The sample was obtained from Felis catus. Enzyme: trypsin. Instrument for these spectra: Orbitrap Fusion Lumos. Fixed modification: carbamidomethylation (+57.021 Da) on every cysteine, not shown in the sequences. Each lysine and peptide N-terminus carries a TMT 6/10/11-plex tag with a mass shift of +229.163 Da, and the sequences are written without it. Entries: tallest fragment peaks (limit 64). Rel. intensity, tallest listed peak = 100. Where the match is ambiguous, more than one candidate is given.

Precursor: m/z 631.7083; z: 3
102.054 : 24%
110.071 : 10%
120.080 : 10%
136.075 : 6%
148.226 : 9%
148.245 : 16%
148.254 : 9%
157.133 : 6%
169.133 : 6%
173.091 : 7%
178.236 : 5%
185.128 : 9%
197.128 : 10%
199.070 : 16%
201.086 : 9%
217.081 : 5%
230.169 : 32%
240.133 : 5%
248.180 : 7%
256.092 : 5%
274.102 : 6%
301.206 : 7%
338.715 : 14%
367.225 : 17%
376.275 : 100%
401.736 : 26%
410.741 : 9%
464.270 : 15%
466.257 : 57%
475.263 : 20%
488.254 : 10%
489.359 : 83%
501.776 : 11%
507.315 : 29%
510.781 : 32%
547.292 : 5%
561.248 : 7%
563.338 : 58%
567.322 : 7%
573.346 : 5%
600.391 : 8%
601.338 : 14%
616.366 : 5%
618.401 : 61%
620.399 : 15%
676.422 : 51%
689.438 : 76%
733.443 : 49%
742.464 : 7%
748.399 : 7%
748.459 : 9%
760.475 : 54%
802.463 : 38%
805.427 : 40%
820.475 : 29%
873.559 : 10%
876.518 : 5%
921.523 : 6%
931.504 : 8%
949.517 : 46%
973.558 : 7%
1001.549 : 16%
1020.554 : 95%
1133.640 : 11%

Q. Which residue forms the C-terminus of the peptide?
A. Lysine, symbol K.

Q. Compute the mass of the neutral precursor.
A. Take the m/z, subtract 1.00728, multiply what remains by 3, and you get 1892.103 Da.

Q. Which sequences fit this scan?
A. AYVLGSEALAAELK
Chance of being right: 99%

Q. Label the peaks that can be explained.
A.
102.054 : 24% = imm(E)
110.071 : 10% = ?
120.080 : 10% = ?
136.075 : 6% = imm(Y)
148.226 : 9% = ?
148.245 : 16% = ?
148.254 : 9% = ?
157.133 : 6% = internal-AL-CO
169.133 : 6% = ?
173.091 : 7% = internal-EA-CO
178.236 : 5% = ?
185.128 : 9% = internal-AL
197.128 : 10% = ?
199.070 : 16% = internal-SE-H2O
201.086 : 9% = internal-EA
217.081 : 5% = internal-SE
230.169 : 32% = tag ion
240.133 : 5% = ?
248.180 : 7% = ?
256.092 : 5% = internal-GSE-H2O
274.102 : 6% = internal-GSE
301.206 : 7% = b1
338.715 : 14% = ?
367.225 : 17% = ?
376.275 : 100% = y1
401.736 : 26% = ?
410.741 : 9% = ?
464.270 : 15% = b2
466.257 : 57% = ?
475.263 : 20% = ?
488.254 : 10% = ?
489.359 : 83% = y2
501.776 : 11% = ?
507.315 : 29% = ?
510.781 : 32% = ?
547.292 : 5% = ?
561.248 : 7% = ?
563.338 : 58% = b3
567.322 : 7% = ?
573.346 : 5% = ?
600.391 : 8% = y3-H2O
601.338 : 14% = ?
616.366 : 5% = ?
618.401 : 61% = y3
620.399 : 15% = ?
676.422 : 51% = b4
689.438 : 76% = y4
733.443 : 49% = b5
742.464 : 7% = y5-H2O
748.399 : 7% = ?
748.459 : 9% = ?
760.475 : 54% = y5
802.463 : 38% = b6-H2O
805.427 : 40% = ?
820.475 : 29% = b6
873.559 : 10% = y6
876.518 : 5% = ?
921.523 : 6% = a7
931.504 : 8% = b7-H2O
949.517 : 46% = b7
973.558 : 7% = ?
1001.549 : 16% = ?
1020.554 : 95% = b8
1133.640 : 11% = b9

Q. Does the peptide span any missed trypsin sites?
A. It has none.

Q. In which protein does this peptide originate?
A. Glycerol-3-phosphate phosphatase (PGP, A0ABI7WIH8), residues 122 to 135.